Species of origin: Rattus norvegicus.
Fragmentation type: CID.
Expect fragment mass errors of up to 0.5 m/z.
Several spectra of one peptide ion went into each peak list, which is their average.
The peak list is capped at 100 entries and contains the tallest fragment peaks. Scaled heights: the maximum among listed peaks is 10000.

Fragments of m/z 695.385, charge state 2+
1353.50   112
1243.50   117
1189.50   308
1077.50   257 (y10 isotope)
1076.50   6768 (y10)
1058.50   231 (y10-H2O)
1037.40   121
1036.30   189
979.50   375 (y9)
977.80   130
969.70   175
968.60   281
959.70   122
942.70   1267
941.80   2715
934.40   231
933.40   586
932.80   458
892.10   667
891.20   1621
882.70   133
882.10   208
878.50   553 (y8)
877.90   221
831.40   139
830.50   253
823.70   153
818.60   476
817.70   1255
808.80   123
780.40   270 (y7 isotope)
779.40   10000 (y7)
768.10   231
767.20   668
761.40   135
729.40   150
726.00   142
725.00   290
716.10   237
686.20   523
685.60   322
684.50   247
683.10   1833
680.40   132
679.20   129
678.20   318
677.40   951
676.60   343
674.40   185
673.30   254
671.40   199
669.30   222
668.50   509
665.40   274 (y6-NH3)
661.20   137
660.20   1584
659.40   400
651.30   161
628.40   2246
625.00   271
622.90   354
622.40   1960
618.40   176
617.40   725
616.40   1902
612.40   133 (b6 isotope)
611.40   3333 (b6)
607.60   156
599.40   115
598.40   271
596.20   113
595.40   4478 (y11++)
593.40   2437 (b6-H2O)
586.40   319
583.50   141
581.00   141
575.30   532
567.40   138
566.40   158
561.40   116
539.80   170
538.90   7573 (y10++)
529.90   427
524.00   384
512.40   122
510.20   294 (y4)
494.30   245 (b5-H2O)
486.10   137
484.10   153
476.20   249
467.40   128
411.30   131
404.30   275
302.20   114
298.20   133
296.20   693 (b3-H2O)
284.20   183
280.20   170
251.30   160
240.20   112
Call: VTLPTVPGDYTVK
Match probability: 0.99
Alternative assignments: none
PTMs: none; Theoretical neutral mass: 1388.7551 Da; Share of listed intensity explained: 52%; Residues the ladder does not order: V1-T2, P7-D9, Y10-K13